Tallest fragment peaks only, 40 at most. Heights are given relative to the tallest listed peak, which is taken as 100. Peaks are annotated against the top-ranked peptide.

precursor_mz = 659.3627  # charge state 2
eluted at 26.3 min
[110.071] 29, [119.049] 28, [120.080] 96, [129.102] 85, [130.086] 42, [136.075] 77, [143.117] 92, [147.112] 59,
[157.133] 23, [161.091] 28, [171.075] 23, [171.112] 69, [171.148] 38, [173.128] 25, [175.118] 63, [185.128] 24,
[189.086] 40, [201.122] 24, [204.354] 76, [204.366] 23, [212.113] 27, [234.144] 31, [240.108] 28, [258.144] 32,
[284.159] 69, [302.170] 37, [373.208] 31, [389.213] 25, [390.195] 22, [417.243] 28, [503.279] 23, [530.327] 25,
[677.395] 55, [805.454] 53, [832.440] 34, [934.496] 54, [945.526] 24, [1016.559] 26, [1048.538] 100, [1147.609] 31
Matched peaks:
imm(F)	120.08
a2	143.12
b2	171.11
y1	175.12
y3	417.24
y4	530.33
y5	677.40
y6	805.45
y7	934.50
y8	1048.54
y9	1147.61
Ranked matches:
#1 GIVNEQFLLQ[+0.9840]R, 90%
Elemental formula: C59H96N16O18
Theoretical neutral mass: 1316.7089 Da
Explained intensity: 39%
Cleavages seen: 8 of 10
Source protein: Very long-chain specific acyl-CoA dehydrogenase, mitochondrial (Acadvl, P50544)
Stretches of unproven order: G1-I2, L9-Q10

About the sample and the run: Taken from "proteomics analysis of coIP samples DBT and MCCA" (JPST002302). Sample organism: Mus musculus. Recorded for this sample: treatment: anti-DBT antibody pull-down. The protein sample was treated with trypsin for digestion. The mass spectrometer used was Q Exactive, with HCD as the fragmentation method.